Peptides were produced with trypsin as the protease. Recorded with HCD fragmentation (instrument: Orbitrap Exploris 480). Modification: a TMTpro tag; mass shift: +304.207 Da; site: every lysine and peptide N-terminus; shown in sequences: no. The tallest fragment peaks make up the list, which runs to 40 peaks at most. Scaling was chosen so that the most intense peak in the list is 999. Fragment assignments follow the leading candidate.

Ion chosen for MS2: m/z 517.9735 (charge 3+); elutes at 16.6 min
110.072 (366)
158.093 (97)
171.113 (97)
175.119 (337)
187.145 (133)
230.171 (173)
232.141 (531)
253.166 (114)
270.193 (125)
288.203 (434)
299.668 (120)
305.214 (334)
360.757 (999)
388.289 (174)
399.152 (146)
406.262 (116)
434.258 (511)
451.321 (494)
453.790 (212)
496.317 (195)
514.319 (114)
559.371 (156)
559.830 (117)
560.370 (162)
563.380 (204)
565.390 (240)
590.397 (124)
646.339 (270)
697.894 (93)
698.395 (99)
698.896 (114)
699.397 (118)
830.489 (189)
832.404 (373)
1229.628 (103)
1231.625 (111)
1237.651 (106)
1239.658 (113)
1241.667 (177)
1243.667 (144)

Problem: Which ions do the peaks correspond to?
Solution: 451.32 is y1, 360.76 is y3²⁺, 453.79 is y5²⁺, 559.83 is y7²⁺, 434.26 is b1, 646.34 is b3, 832.40 is b5, 590.40 is y2-NH3, 406.26 is a1, 399.15 is internal PDAD, 305.21 is intact tag

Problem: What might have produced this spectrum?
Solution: EPDADIRK, 95%

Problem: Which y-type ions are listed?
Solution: y1, y3, y5 and y7.